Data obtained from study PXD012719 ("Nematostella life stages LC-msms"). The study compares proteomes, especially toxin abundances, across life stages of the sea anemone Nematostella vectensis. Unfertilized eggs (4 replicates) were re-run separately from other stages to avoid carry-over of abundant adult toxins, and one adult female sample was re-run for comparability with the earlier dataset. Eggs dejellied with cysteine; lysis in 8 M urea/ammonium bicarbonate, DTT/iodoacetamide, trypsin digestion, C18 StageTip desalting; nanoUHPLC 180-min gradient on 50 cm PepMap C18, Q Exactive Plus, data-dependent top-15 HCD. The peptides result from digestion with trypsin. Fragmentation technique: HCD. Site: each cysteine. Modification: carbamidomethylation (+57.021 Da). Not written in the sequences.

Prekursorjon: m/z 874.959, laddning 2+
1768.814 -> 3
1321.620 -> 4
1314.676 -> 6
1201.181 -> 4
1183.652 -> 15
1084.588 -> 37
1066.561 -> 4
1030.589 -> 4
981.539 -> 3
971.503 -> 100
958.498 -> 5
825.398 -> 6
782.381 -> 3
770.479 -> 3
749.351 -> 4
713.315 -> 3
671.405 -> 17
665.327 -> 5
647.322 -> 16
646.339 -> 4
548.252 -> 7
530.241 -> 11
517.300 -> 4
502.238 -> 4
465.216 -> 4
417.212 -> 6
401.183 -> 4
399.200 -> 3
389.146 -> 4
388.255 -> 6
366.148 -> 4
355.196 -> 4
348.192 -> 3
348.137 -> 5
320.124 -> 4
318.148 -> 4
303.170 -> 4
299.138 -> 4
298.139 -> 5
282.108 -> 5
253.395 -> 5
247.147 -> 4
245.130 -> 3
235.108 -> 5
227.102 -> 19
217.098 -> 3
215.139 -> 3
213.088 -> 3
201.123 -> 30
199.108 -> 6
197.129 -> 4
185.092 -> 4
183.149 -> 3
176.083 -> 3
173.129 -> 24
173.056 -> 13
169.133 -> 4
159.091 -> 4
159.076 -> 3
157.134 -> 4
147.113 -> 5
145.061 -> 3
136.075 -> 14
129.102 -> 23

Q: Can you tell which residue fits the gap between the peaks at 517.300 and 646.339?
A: Observed difference: 129.039. Matching residue: glutamate (E). Residue mass: 129.043.

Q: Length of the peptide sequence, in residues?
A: Peptide length = 15 residues.

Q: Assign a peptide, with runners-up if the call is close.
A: {"TVFSMVIPEVEEQLK": "high, 99%"}

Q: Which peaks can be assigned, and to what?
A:
ion	m/z
y1-H2O	129.102
y1	147.113
a2	173.129
internal-PE-CO	199.108
b2	201.123
internal-FS-H2O	217.098
internal-PE	227.102
internal-FS	235.108
internal-SMV	318.148
internal-FSM-H2O	348.137
b3	348.192
internal-FSM	366.148
y3	388.255
b4-H2O	417.212
internal-VFSM	465.216
y4	517.300
b5-H2O	548.252
y5	646.339
b6-H2O	647.322
b6	665.327
y8	971.503
y9	1084.588
y10	1183.652